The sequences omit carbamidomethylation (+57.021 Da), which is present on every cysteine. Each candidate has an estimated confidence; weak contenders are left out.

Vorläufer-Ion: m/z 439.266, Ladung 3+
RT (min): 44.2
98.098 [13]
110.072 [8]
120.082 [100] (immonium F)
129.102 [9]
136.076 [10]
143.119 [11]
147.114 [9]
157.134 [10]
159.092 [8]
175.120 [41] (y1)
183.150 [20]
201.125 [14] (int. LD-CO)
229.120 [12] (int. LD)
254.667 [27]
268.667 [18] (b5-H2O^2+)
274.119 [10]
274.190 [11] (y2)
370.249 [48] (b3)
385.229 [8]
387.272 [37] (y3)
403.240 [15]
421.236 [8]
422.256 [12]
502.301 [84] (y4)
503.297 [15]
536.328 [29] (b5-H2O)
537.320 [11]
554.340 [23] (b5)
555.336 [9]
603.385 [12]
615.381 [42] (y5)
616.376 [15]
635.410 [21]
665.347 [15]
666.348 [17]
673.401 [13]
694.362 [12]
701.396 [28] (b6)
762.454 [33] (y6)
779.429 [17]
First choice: K(+14.02)LNPSFLDLVR (85%)
Matched intensity: 61% | Bond coverage: 7 of 10 | Organism: Homo sapiens

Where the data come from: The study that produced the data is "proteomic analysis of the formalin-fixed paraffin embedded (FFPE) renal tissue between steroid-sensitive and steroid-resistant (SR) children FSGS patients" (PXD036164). organism=Homo sapiens. Recorded for this sample: material: kidney biopsy, formalin-fixed paraffin-embedded; clinical group: focal segmental glomerulosclerosis (children). The peptides come from proteins digested with trypsin. Instrument used: Q Exactive HF. Fragmentation used: HCD.